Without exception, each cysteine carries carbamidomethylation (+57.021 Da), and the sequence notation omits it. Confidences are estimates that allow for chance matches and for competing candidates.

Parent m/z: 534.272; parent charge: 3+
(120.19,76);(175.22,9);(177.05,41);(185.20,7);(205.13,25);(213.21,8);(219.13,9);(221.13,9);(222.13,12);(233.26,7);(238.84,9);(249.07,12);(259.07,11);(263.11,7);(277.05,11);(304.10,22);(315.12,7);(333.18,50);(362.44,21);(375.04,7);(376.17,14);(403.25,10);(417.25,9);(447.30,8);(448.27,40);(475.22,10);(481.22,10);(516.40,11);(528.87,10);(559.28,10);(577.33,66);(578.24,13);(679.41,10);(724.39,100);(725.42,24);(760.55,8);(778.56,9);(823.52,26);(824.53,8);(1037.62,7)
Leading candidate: GFVLFDVVFEDGTR, 99%
Mods: none
Chemical formula: C75H109N17O22
Calculated monoisotopic mass: 1599.7933 Da
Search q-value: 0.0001
Protein's organism: Methylorubrum extorquens
Order not shown by the fragments: G1-F2, G12-T13
Peaks accounted for:
(120.19,76) [F immonium];(175.22,9) [y1];(177.05,41) [a2];(185.20,7) [none];(205.13,25) [b2];(213.21,8) [none];(219.13,9) [none];(221.13,9) [none];(222.13,12) [none];(233.26,7) [none];(238.84,9) [none];(249.07,12) [none];(259.07,11) [none];(263.11,7) [none];(277.05,11) [none];(304.10,22) [b3];(315.12,7) [y3-H2O];(333.18,50) [y3];(362.44,21) [none];(375.04,7) [none];(376.17,14) [none];(403.25,10) [y7-H2O 2+];(417.25,9) [b4];(447.30,8) [none];(448.27,40) [y4];(475.22,10) [none];(481.22,10) [none];(516.40,11) [none];(528.87,10) [none];(559.28,10) [y5-H2O];(577.33,66) [y5];(578.24,13) [y5 isotope];(679.41,10) [b6];(724.39,100) [y6];(725.42,24) [y6 isotope];(760.55,8) [b7-H2O];(778.56,9) [b7];(823.52,26) [y7];(824.53,8) [y7 isotope];(1037.62,7) [y9]

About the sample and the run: organism=Methylorubrum extorquens PA1. The peptides result from digestion with trypsin. MS/MS on Orbitrap Fusion, fragmentation by HCD. MS2 resolution: low (0.5 m/z tolerance).